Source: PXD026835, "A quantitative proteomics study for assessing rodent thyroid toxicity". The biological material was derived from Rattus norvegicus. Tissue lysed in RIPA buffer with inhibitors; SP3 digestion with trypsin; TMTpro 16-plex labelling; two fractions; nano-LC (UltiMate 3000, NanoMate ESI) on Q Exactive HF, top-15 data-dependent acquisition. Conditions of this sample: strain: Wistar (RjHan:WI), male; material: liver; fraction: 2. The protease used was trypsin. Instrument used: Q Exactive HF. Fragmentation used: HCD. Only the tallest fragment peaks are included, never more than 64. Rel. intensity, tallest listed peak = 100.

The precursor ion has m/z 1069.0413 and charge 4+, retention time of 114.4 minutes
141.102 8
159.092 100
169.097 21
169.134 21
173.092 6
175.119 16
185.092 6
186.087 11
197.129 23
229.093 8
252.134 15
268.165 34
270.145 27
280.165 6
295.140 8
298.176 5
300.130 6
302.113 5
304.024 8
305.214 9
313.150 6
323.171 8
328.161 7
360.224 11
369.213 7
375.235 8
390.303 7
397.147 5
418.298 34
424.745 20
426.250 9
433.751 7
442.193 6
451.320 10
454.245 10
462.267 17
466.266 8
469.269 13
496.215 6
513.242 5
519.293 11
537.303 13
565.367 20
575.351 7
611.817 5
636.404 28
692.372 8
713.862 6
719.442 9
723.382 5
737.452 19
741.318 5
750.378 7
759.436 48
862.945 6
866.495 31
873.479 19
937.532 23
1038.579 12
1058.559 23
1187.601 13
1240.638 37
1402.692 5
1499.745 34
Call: (+304.21)-LFATEATSDWLNANNVPATPVAWPSQEGQNPSLSSIR [0.99]
Modified residues: a TMTpro tag on the N-terminus | Mass error: -1.2 ppm | Backbone bonds with an ion: 18 of 36 | Protein: Carbamoyl-phosphate synthase [ammonia], mitochondrial (Cps1, P07756) | Protein's organism: Rattus norvegicus | Precursor neutral mass: 4272.136 Da | Order not shown by the fragments: S8-D9, W10-W23, S25-Q26, G28-Q29, P31-S32, S35-I36
Marked peaks: 159.092 (imm(W)), 759.436 (y7), 1240.638 (b9), 1499.745 (y14), 268.165 (internal VPA), 418.298 (b1), 866.495 (b5), 636.404 (b3), 270.145 (internal PAT), 937.532 (b6), 197.129 (internal VP), 1058.559 (y10), 169.134 (internal VP-CO), 169.097 (internal PA), 565.367 (b2), 737.452 (b4), 873.479 (y8), 462.267 (y4), 175.119 (y1), 252.134 (internal PAT-H2O), 537.303 (internal PATPVA), 1187.601 (y11), 1038.579 (b7), 186.087 (internal NA), 454.245 (internal PVAW), 719.442 (b4-H2O), 305.214 (cleaved tag), 229.093 (internal NN), 466.266 (internal PATPV), 375.235 (y3), 141.102 (internal PA-CO), 295.140 (internal PSQ-H2O), 390.303 (a1), 575.351 (y5), 369.213 (internal VPAT), 750.378 (y14(2+)), 328.161 (internal NNV), 185.092 (internal PS), 313.150 (internal PSQ), 300.130 (internal NAN), 173.092 (internal AT), 280.165 (internal TPV-H2O), 442.193 (internal PSQE), 1402.692 (y13), 298.176 (internal TPV), 302.113 (internal DW)